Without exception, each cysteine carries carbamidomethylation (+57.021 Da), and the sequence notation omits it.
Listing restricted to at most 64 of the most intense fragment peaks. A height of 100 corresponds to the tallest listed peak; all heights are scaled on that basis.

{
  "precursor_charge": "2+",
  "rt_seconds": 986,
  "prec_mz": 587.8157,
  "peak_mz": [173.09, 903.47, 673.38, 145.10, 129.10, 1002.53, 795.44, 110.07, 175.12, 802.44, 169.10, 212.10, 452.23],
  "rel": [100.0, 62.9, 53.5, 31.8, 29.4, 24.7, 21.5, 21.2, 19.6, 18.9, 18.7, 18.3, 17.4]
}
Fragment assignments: 173.09 = b2 | 903.47 = b9 | 673.38 = y6 | 145.10 = a2 | 1002.53 = y9 | 175.12 = y1 | 802.44 = y7 | 169.10 = internal AP | 452.23 = b9++
Likeliest peptide: TAVTEAMKAPR
Assignment confidence: very high, 99%
Could also be: none found
Modifications: none | Formula: C49H87N15O16S | Bond coverage: 5 of 10 | Source protein: DNA topoisomerase 1 (topA, A0A0H3CA12) | Organism: Caulobacter vibrioides | Order not fixed by the main ion series: T1-A2, V3-T4, A6-A9

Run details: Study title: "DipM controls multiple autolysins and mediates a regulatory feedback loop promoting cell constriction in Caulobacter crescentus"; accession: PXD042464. The biological source of the sample is Caulobacter vibrioides. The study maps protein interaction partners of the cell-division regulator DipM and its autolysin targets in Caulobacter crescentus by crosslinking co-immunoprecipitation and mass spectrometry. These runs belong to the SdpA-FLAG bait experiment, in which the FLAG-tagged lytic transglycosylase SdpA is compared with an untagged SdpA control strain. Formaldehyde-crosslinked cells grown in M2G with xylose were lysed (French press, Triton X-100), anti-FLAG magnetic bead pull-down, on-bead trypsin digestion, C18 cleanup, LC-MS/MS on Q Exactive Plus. The sample: strain: NA1000 derivative; material: cells; extract: anti-FLAG co-immunoprecipitation after formaldehyde crosslinking. Proteolysis was carried out with trypsin. Acquisition details: instrument Q Exactive Plus, fragmentation HCD.